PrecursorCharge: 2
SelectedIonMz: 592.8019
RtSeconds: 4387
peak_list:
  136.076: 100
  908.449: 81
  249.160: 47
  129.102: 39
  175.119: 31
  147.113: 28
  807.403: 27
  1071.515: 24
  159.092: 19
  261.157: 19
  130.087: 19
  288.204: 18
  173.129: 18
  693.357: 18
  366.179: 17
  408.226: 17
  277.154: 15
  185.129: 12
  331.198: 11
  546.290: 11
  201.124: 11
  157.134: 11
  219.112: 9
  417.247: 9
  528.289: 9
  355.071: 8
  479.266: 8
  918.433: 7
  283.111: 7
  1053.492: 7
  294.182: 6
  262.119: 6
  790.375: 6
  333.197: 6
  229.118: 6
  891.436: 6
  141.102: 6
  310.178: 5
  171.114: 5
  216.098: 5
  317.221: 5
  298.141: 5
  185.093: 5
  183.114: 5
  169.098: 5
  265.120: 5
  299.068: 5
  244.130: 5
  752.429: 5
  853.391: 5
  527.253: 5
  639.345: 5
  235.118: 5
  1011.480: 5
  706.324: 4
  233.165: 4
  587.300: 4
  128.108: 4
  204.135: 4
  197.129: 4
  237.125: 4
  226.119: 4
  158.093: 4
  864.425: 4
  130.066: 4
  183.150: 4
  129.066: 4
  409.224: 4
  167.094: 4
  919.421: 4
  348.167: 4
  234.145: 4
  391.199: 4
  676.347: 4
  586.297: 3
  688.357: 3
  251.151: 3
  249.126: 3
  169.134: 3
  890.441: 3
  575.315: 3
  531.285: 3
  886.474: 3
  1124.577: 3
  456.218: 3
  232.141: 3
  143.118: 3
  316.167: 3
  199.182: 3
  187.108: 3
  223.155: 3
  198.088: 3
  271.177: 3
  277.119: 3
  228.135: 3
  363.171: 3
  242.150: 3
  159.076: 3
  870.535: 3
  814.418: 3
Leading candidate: IYTNFEEIR, 0.99
Modified residues: none; Cleavages seen: 8 of 8; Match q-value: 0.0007; Observed mass: 1183.589 Da
Fragment annotation: 136.076 = Y immonium; 158.093 = y1-NH3; 175.119 = y1; 198.088 = int. TN-H2O; 216.098 = int. TN; 237.125 = int. YT-CO; 249.126 = int. FE-CO; 249.160 = a2; 262.119 = int. NF; 265.120 = int. YT; 271.177 = y2-NH3; 277.119 = int. FE; 277.154 = b2; 288.204 = y2; 417.247 = y3; 527.253 = y8-H2O²⁺; 546.290 = y4; 693.357 = y5; 790.375 = y6-NH3; 807.403 = y6; 890.441 = y7-H2O; 908.449 = y7; 1071.515 = y8

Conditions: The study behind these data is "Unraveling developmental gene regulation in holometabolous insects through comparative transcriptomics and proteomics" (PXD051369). Organism of origin: Bombyx mori. The protease here was trypsin. Fragmentation: HCD; instrument: Orbitrap Exploris 480.